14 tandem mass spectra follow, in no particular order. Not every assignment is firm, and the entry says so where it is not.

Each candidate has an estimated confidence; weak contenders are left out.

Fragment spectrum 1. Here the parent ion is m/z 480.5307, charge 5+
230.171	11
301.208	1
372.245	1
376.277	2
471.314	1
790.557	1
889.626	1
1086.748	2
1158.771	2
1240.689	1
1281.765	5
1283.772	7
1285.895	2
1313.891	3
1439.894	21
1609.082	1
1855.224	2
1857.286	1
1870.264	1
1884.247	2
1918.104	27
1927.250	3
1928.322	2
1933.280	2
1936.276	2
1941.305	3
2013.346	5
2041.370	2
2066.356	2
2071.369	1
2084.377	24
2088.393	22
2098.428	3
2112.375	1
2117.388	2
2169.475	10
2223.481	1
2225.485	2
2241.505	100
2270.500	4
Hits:
* (tmt)-AAVAGK(tmt)K(tmt)PVVGK(tmt)K(tmt) 90%
Modified residues: a TMT 6/10/11-plex tag on the N-terminus, a TMT 6/10/11-plex tag on K6, a TMT 6/10/11-plex tag on K7, a TMT 6/10/11-plex tag on K12 and a TMT 6/10/11-plex tag on K13
Elemental formula: C97[13C]20H205N22[15N]5O24
Bond coverage: 8 of 12
Order not shown by the fragments: G5-K7, P8-V9, G11-K12
Ion assignments: 230.17 [tag ion], 2098.43 [y12], 1313.89 [b7], 1928.32 [y10], 1285.90 [a7], 376.28 [y1], 1857.29 [y9], 889.63 [y4], 301.21 [b1], 790.56 [y3], 1609.08 [b10], 471.31 [b3], 372.25 [b2]

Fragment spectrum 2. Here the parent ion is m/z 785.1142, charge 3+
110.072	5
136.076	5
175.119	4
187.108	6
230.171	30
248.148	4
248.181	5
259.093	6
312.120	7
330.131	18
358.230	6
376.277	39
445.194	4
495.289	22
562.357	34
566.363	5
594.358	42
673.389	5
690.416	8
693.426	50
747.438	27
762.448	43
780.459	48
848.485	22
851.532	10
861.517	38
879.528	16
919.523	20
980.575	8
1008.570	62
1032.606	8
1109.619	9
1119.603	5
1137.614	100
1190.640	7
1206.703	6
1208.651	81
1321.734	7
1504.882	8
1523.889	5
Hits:
* (tmt)-QHVVSVEEALLATGQWK(tmt) 99%
Modified residues: a TMT 6/10/11-plex tag on the N-terminus and a TMT 6/10/11-plex tag on K17
Elemental formula: C101[13C]8H175N25[15N]2O30
Bond coverage: 16 of 16
Order not shown by the fragments: none
Ion assignments: 1137.61 [b8], 1208.65 [b9], 1008.57 [b7], 693.43 [b4], 780.46 [b5], 762.45 [b5-18], 594.36 [b3], 376.28 [y1], 861.52 [b6-18], 562.36 [y2], 230.17 [tag ion], 747.44 [y4], 495.29 [b2], 848.49 [y5], 919.52 [y6], 330.13 [internal-EEA], 879.53 [b6], 851.53 [a6], 1109.62 [a8], 1032.61 [y7], 980.58 [a7], 690.42 [y3], 1321.73 [b10], 1190.64 [b9-18], 312.12 [internal-EEA-18], 259.09 [internal-EE], 358.23 [b1], 187.11 [internal-VS], 566.36 [a3], 110.07 [imm. H], 673.39 [y10^2+], 1119.60 [b8-18], 248.15 [b2^2+], 445.19 [internal-SVEE]

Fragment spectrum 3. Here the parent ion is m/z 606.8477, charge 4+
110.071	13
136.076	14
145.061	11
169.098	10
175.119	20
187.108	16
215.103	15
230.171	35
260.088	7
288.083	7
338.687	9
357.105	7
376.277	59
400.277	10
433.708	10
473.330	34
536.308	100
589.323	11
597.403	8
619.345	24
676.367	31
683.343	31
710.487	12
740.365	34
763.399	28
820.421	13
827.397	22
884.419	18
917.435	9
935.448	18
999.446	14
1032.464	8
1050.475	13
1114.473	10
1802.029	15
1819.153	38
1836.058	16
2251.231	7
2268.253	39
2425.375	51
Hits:
* (tmt)-LMDIK(tmt)SRLEQEIATYR 60%
* none of these 40%
Ion assignments: 230.17 [tag ion], 175.12 [y1], 1836.06 [y13], 1802.03 [b11], 136.08 [imm. Y], 589.32 [b3]

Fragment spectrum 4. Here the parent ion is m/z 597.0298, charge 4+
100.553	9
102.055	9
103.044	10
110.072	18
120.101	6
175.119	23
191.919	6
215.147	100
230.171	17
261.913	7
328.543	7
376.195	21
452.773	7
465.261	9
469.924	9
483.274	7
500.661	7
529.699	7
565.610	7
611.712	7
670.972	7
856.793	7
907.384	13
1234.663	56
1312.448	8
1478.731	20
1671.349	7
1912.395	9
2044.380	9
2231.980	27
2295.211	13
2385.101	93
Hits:
* (tmt)-TC(cam)DRK(tmt)DEDGTEEDNSR 90%
Modified residues: a TMT 6/10/11-plex tag on the N-terminus, carbamidomethylation on C2 and a TMT 6/10/11-plex tag on K5
Elemental formula: C87[13C]8H155N27[15N]2O40S
Bond coverage: 4 of 15
Order not shown by the fragments: T1-D6, E7-D8, G9-D13, N14-S15
Ion assignments: 2385.10 [parent], 1234.66 [b6], 175.12 [y1], 376.20 [y3], 1478.73 [b8], 230.17 [tag ion], 907.38 [y8], 102.06 [imm. E]

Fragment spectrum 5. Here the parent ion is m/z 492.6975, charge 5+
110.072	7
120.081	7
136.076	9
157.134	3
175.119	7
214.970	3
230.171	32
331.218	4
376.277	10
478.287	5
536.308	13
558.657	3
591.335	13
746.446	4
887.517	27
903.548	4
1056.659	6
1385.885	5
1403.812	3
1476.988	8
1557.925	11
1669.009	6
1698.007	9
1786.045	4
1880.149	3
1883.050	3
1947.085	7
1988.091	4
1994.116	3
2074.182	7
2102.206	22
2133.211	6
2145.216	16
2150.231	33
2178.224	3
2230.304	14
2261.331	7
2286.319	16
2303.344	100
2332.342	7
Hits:
* (tmt)-TFYSK(tmt)K(tmt)DRPLC(cam)K(tmt) 90%
Modified residues: a TMT 6/10/11-plex tag on the N-terminus, a TMT 6/10/11-plex tag on K5, a TMT 6/10/11-plex tag on K6, carbamidomethylation on C11 and a TMT 6/10/11-plex tag on K12
Elemental formula: C101[13C]16H191N23[15N]4O27S
Bond coverage: 6 of 11
Order not shown by the fragments: Y3-D7, P9-L10
Ion assignments: 230.17 [tag ion], 536.31 [y2], 1557.93 [b7], 376.28 [y1], 136.08 [imm. Y], 120.08 [imm. F], 478.29 [b2], 746.45 [y4], 331.22 [b1]

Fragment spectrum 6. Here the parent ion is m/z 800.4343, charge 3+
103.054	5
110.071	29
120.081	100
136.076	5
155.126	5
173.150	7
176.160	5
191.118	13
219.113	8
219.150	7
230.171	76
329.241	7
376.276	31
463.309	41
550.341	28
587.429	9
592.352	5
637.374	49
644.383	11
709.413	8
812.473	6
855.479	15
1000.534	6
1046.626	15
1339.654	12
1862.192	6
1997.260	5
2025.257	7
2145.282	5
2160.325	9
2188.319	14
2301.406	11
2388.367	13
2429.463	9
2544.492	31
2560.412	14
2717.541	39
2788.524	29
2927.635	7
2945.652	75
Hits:
* (tmt)-VVSEPAMGHSDLLELESK(tmt) 90%
Modified residues: a TMT 6/10/11-plex tag on the N-terminus and a TMT 6/10/11-plex tag on K18
Elemental formula: C99[13C]8H177N23[15N]2O34S
Bond coverage: 8 of 17
Order not shown by the fragments: V2-E4, P5-A6, M7-G8, H9-D11, L12-L15
Ion assignments: 230.17 [tag ion], 463.31 [y2], 376.28 [y1], 110.07 [imm. H], 1339.65 [b11], 644.38 [b4], 329.24 [b1], 1000.53 [b8], 812.47 [b6], 592.35 [y3]

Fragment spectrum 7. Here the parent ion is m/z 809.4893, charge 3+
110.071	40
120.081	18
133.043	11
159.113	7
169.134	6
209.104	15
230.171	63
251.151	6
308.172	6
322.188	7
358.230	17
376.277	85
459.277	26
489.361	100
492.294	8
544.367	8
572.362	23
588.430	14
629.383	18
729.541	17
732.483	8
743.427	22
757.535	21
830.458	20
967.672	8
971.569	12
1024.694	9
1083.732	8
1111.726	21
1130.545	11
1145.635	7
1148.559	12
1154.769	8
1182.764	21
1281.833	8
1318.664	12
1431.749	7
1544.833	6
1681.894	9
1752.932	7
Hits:
* (tmt)-K(tmt)GLPLGSAVSSPVLFSPVGR 90%
Modified residues: a TMT 6/10/11-plex tag on the N-terminus and a TMT 6/10/11-plex tag on K1
Elemental formula: C106[13C]8H190N26[15N]2O29
Bond coverage: 7 of 19
Order not shown by the fragments: K1-L3, P4-L5, P12-R20
Ion assignments: 230.17 [tag ion], 1111.73 [b7], 757.54 [b3], 1182.76 [b8], 120.08 [imm. F], 729.54 [a3], 971.57 [y9], 1024.69 [b6], 1281.83 [b9], 967.67 [b5], 1083.73 [a7], 1154.77 [a8], 1145.64 [y11]

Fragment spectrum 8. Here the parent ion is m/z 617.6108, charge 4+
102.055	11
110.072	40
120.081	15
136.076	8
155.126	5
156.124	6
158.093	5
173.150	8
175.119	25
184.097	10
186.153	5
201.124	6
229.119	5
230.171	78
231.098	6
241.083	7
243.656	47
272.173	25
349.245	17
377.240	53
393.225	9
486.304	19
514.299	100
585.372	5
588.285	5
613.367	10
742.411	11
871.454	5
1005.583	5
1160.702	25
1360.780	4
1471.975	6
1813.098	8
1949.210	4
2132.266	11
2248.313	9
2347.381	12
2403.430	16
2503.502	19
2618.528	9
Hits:
* (tmt)-GNGLIK(tmt)VNGRPLEM(ox)IEPR 55%
* none of these 45%
Ion assignments: 514.30 [y4], 230.17 [tag ion], 272.17 [y2], 175.12 [y1], 102.06 [imm. E], 2132.27 [b16-64], 1005.58 [y15^2+], 158.09 [y1-17]

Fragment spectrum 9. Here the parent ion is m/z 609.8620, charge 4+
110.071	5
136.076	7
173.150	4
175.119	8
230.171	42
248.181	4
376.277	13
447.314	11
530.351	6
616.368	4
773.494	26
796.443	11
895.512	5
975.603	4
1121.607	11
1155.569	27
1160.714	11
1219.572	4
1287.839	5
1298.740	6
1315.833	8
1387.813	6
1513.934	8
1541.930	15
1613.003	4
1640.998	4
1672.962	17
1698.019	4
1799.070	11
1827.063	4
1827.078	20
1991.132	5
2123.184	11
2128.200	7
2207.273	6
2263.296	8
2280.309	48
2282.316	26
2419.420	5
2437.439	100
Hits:
* (tmt)-AK(tmt)DQGK(tmt)PEVGEYAK(tmt) 99%
Modified residues: a TMT 6/10/11-plex tag on the N-terminus, a TMT 6/10/11-plex tag on K2, a TMT 6/10/11-plex tag on K6 and a TMT 6/10/11-plex tag on K14
Elemental formula: C98[13C]16H186N22[15N]4O31
Bond coverage: 8 of 13
Order not shown by the fragments: A1-D3, Q4-K6, P7-E8
Ion assignments: 230.17 [tag ion], 773.49 [b3], 1541.93 [b8], 376.28 [y1], 796.44 [y5], 1121.61 [y8], 1799.07 [a11], 447.31 [y2], 1513.93 [a8], 1315.83 [b6], 136.08 [imm. Y], 1287.84 [a6], 895.51 [y6], 1641.00 [b9], 1613.00 [a9], 1827.06 [b11], 1698.02 [b10]

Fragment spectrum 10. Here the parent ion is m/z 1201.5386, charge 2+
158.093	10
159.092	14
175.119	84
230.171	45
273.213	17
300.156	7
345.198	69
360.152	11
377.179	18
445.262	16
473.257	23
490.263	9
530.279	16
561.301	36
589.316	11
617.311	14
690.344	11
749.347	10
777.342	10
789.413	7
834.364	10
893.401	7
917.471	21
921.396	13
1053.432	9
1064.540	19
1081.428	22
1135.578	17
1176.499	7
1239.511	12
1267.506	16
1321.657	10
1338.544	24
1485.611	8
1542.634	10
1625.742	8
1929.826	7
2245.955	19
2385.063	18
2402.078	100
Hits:
* (tmt)-DQGSC(cam)GSC(cam)WAFGAVEAISDR 99%
Modified residues: a TMT 6/10/11-plex tag on the N-terminus, carbamidomethylation on C5 and carbamidomethylation on C8
Elemental formula: C97[13C]4H153N28[15N]O35S2
Bond coverage: 18 of 19
Order not shown by the fragments: S18-D19
Ion assignments: 2402.08 [parent], 175.12 [y1], 345.20 [b1], 230.17 [tag ion], 561.30 [y5], 1338.54 [b10], 473.26 [b2], 1081.43 [b8], 917.47 [y9], 1064.54 [y10], 377.18 [y3], 1135.58 [y11], 445.26 [a2], 1267.51 [b9], 530.28 [b3], 617.31 [b4], 159.09 [imm. W], 921.40 [b7], 1239.51 [a9], 690.34 [y6], 589.32 [a4], 360.15 [y3-17], 749.35 [a5], 1321.66 [y12], 1542.63 [b12], 834.36 [b6], 158.09 [y1-17], 777.34 [b5], 1053.43 [a8], 490.26 [y4], 1625.74 [y15], 1485.61 [b11], 789.41 [y7], 893.40 [a7], 1929.83 [y18], 300.16 [internal-AVE]

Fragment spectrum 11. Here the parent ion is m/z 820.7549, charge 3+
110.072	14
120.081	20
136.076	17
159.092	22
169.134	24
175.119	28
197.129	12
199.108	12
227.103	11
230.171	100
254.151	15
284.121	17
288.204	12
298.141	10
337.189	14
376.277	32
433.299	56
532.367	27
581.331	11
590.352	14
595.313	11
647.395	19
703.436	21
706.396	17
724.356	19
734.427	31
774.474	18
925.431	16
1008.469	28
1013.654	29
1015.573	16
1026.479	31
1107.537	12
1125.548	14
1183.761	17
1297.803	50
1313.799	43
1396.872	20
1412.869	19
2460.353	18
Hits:
* (tmt)-SFMESGGTVLSTNWSDVGK(tmt) 99%
Modified residues: a TMT 6/10/11-plex tag on the N-terminus and a TMT 6/10/11-plex tag on K19
Elemental formula: C102[13C]8H172N24[15N]2O35S
Bond coverage: 10 of 18
Order not shown by the fragments: S1-M3, S5-G7, L10-W14
Ion assignments: 230.17 [tag ion], 433.30 [y2], 376.28 [y1], 1026.48 [b8], 734.43 [y5], 1008.47 [b8-18], 532.37 [y3], 159.09 [imm. W], 120.08 [imm. F], 724.36 [b4], 647.40 [y4], 925.43 [b7], 1125.55 [b9], 1107.54 [b9-18], 595.31 [b3]

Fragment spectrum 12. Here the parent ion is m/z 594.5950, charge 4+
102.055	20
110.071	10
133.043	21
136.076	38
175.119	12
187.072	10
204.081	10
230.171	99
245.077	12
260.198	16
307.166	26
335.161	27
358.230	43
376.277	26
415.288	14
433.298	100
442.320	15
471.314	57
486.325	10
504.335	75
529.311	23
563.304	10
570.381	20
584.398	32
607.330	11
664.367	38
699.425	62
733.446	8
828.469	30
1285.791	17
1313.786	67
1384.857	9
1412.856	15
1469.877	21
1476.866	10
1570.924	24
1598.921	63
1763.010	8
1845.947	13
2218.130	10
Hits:
* (tmt)-QILDEAGK(tmt)VGELC(cam)AGK(tmt) 99%
Modified residues: a TMT 6/10/11-plex tag on the N-terminus, a TMT 6/10/11-plex tag on K8, carbamidomethylation on C13 and a TMT 6/10/11-plex tag on K16
Elemental formula: C95[13C]12H182N23[15N]3O31S
Bond coverage: 14 of 15
Order not shown by the fragments: G7-K8
Ion assignments: 433.30 [y2], 230.17 [tag ion], 504.34 [y3], 1313.79 [b8], 1598.92 [b11], 699.43 [b4], 471.31 [b2], 358.23 [b1], 664.37 [y4], 584.40 [b3], 828.47 [b5], 376.28 [y1], 1570.92 [a11], 133.04 [imm. C(cam)], 1469.88 [b10], 102.06 [imm. E], 1285.79 [a8], 1412.86 [b9], 415.29 [y2-18], 245.08 [internal-DE], 486.33 [y3-18], 187.07 [internal-GE], 1476.87 [y10], 1384.86 [a9]

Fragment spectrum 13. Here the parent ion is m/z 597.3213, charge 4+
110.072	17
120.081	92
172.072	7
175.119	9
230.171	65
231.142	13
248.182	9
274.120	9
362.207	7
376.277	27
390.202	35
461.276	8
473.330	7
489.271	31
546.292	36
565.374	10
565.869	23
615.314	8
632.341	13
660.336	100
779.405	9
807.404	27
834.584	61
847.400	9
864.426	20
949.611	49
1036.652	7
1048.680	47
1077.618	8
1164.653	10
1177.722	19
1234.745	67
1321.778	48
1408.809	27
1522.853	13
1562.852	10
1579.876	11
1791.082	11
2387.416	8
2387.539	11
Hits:
* (tmt)-C(cam)VGNFGNSSGEVDTK(tmt)K(tmt) 99%
Modified residues: a TMT 6/10/11-plex tag on the N-terminus, carbamidomethylation on C1, a TMT 6/10/11-plex tag on K15 and a TMT 6/10/11-plex tag on K16
Elemental formula: C93[13C]12H171N24[15N]3O33S
Bond coverage: 14 of 15
Order not shown by the fragments: T14-K15
Ion assignments: 660.34 [b4], 120.08 [imm. F], 1234.75 [y7], 230.17 [tag ion], 834.58 [y3], 949.61 [y4], 1321.78 [y8], 1048.68 [y5], 546.29 [b3], 390.20 [b1], 489.27 [b2], 376.28 [y1], 807.40 [b5], 1408.81 [y9], 864.43 [b6], 1177.72 [y6], 632.34 [a4], 1522.85 [y10], 1579.88 [y11], 1562.85 [y11-17], 847.40 [b6-17], 779.41 [a5], 461.28 [a2], 172.07 [internal-GN], 362.21 [a1]

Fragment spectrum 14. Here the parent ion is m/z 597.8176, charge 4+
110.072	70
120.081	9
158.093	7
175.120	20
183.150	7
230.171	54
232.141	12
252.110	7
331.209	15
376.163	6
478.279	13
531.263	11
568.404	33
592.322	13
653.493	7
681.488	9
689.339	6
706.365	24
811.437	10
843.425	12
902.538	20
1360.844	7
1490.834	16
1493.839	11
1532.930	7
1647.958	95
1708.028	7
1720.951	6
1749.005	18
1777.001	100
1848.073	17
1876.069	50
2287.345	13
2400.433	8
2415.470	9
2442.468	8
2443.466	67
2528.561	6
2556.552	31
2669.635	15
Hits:
* (tmt)-EGDVTSGMVK(tmt)DPPDVLDR 60%
* none of these 40%
Ion assignments: 230.17 [tag ion], 175.12 [y1], 531.26 [b3], 811.44 [y7], 158.09 [y1-17]

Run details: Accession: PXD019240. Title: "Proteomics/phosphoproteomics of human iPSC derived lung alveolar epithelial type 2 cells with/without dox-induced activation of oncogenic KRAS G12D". The sample was obtained from Homo sapiens. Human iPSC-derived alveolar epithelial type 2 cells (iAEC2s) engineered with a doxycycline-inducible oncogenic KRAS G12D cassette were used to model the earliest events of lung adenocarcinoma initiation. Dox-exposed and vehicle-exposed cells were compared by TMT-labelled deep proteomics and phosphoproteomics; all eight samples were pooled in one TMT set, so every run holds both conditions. Peptides were produced with trypsin as the protease. The mass spectrometer was Q Exactive HF-X. Peaks come from MaxQuant's processed lists, in which most multiply charged fragments are given as 1+.